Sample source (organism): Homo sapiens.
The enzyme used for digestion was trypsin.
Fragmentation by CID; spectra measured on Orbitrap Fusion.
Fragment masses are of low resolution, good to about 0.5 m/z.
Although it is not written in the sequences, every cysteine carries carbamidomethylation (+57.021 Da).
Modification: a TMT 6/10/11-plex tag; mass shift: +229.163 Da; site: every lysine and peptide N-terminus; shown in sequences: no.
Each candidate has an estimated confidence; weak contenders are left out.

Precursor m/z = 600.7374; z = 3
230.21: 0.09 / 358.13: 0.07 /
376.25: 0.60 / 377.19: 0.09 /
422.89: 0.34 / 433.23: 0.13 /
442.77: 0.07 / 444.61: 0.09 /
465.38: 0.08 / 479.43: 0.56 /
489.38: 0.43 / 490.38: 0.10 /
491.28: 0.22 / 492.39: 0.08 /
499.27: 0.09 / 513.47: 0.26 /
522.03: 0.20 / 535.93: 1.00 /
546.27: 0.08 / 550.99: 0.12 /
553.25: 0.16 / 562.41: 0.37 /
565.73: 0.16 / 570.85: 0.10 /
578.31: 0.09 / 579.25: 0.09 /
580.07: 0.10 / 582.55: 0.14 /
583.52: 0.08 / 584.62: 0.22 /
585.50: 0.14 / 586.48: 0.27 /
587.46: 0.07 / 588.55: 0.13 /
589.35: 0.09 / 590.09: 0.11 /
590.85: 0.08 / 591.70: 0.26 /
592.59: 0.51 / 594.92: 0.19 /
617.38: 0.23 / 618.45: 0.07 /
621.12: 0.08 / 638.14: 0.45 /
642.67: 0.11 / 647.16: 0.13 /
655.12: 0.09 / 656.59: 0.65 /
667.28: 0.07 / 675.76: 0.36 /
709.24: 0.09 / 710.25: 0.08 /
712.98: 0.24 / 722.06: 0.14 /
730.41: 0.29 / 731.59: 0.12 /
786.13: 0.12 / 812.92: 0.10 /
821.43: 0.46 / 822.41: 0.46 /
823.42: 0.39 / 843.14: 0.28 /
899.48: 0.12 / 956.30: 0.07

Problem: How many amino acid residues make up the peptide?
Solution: Residues: 9.

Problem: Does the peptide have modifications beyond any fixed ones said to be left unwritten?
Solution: None to report.

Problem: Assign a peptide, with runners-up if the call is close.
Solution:
1. QKELILQLK [99%]

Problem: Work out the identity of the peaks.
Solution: 376.25 is y1 | 377.19 is y1 13C | 489.38 is y2 | 490.38 is y2 13C | 535.93 is b5++ | 592.59 is b6++ | 594.92 is precursor-H2O+++ | 617.38 is y3 | 618.45 is y3 13C | 656.59 is b7++ | 712.98 is b8++ or y8-H2O++ | 722.06 is y8++ | 730.41 is y4 | 731.59 is y4 13C

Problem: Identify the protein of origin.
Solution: RUN domain-containing protein 1 (RUNDC1, Q96C34), residues 182 to 190.

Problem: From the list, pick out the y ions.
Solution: y1, y2, y3, y4 and y8.

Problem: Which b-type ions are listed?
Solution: b5, b6 and b7.

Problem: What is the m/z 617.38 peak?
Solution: The signal at m/z 617.38 corresponds to y3, namely the last 3 residues (QLK), charge 1+.